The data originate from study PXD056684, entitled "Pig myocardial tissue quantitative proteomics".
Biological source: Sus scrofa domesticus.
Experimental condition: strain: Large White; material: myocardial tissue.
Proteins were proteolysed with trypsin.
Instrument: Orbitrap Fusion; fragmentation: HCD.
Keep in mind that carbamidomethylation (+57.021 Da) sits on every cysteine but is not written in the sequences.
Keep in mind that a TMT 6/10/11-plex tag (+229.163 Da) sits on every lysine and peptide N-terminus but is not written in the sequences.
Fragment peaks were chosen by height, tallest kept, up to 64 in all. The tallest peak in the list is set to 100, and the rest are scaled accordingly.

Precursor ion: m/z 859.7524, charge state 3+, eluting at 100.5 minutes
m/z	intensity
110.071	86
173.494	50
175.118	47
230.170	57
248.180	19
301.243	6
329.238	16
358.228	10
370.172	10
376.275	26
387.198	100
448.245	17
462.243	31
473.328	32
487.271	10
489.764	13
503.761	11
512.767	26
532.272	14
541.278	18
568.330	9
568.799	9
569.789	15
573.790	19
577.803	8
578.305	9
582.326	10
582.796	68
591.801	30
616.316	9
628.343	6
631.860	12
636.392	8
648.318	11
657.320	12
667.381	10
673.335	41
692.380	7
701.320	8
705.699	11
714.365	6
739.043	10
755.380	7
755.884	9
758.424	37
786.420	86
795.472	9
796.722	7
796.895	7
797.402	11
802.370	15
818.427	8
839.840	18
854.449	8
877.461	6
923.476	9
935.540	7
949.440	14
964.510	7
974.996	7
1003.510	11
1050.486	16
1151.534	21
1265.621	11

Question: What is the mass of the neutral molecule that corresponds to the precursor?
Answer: M = (m/z − 1.00728) × 3 = 2576.235 Da.

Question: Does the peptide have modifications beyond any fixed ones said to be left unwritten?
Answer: No.

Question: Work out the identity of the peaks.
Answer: 175.12 y1 +R; 387.20 y3 +PD; 701.32 y6 +AQD; 802.37 y7 +T; 949.44 y8 +F; 1050.49 y9 +T; 1151.53 y10 +T; 358.23 b1 +Q; 487.27 b2 +E; 616.32 b3 +E; 673.34 b4 +G; 786.42 b5 +L; 923.48 b6 +H; 462.24 b6++; 512.77 b7++ +T; 541.28 b8++ +G; 591.80 b9++ +T; 657.32 b10++ +M; 370.17 y3-NH3; 503.76 b7-H2O++; 532.27 b8-H2O++; 582.80 b9-H2O++; 648.32 b10-H2O++; 755.38 b12-H2O++; 758.42 a5; 110.07 imm H; 230.17 tag ion; 755.88 b12-H2O++ isotope

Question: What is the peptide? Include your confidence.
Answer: QEEGLHTGTMLTTFTAQDPDR (confidence 0.99)

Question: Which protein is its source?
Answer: Cadherin-2 (CDH2, A0A4X1VGU7), residues 510 to 530 (not unique: other genes encoding it, 1).

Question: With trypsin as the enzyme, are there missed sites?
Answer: No site was missed.

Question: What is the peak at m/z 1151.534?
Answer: The ion observed at m/z 1151.534 is y10. It represents the last 10 residues (TTFTAQDPDR), charge 1+.

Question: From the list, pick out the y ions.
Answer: y1, y3, y6, y7, y8, y9 and y10.